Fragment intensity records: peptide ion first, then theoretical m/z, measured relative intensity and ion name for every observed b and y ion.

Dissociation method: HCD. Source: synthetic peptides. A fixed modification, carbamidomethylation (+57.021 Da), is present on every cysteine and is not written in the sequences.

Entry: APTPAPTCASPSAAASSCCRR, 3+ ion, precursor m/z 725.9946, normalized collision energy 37
169.097 <44> b2
175.119 <22> y1
270.145 <20> b3
367.198 <11> b4
611.774 <30> y11^2
655.290 <44> y12^2
690.809 <51> y13^2
770.824 <88> y14^2
821.348 <24> y15^2
869.875 <100> y16^2
905.393 <23> y17^2
953.919 <51> y18^2
954.435 <55> b10
1004.443 <10> y19^2

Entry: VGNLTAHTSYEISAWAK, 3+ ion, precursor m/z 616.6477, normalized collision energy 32
136.074 <32> immonium Y
147.113 <34> y1
157.097 <44> b2
159.094 <53> immonium W
218.150 <45> y2
271.140 <55> b3
384.224 <5> b4
404.229 <42> y3
475.266 <22> y4
562.298 <65> y5
587.280 <6> b11^2
646.817 <42> y11^2
675.382 <39> y6
682.336 <16> y12^2
693.368 <4> b7
732.859 <39> y13^2
789.402 <19> y14^2
804.425 <26> y7
846.423 <28> y15^2
874.934 <100> y16^2
881.448 <7> b9
967.488 <20> y8
1044.511 <4> b10
1054.520 <40> y9
1155.568 <49> y10
1173.553 <14> b11
1292.627 <26> y11
1363.664 <10> y12
1464.712 <3> y13

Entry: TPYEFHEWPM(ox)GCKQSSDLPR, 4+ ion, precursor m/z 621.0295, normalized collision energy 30
175.119 <25> y1
199.108 <29> b2
272.172 <28> y2
385.256 <78> y3
388.174 <14> b6^2
452.695 <12> b7^2
464.552 <25> y12^3
465.754 <13> y8^2
500.283 <16> y4
545.735 <11> b8^2
574.280 <15> y10^2
587.315 <32> y5
594.261 <9> b9^2
615.279 <23> y15^3
674.347 <88> y6
696.324 <100> y12^2
707.316 <10> y17^3
761.670 <29> y18^3
775.341 <10> b6
789.364 <20> y13^2
794.021 <13> y19^3
802.405 <48> y7
853.885 <11> y14^2
904.382 <28> b14^2
904.384 <28> b7
1147.552 <12> y10

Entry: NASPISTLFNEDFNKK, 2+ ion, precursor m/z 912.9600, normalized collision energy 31
147.113 <14> y1
186.087 <100> b2
273.119 <46> b3
275.208 <15> y2
370.172 <14> b4
389.251 <16> y3
483.256 <6> b5
521.254 <2> y8^2
536.319 <32> y4
570.288 <3> b6
577.796 <3> y9^2
628.320 <2> y10^2
651.346 <22> y5
671.836 <17> y11^2
728.378 <4> y12^2
776.904 <60> y13^2
780.389 <12> y6
784.420 <3> b8
820.420 <16> y14^2
894.432 <40> y7
931.488 <2> b9
1041.500 <65> y8
1154.584 <32> y9
1255.632 <33> y10
1289.601 <7> b12
1342.664 <74> y11
1455.748 <14> y12
1552.801 <56> y13
1639.833 <7> y14

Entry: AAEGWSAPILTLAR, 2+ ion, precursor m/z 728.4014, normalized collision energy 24
143.081 <11> b2
175.119 <3> y1
272.124 <8> b3
329.146 <8> b4
359.240 <3> y3
460.288 <6> y4
515.225 <14> b5
564.332 <4> y10^2
573.372 <6> y5
602.257 <7> b6
657.364 <6> y12^2
673.294 <10> b7
783.509 <100> y7
854.546 <42> y8
941.578 <87> y9
1127.657 <13> y10
1184.679 <20> y11
1210.647 <2> b12
1313.721 <3> y12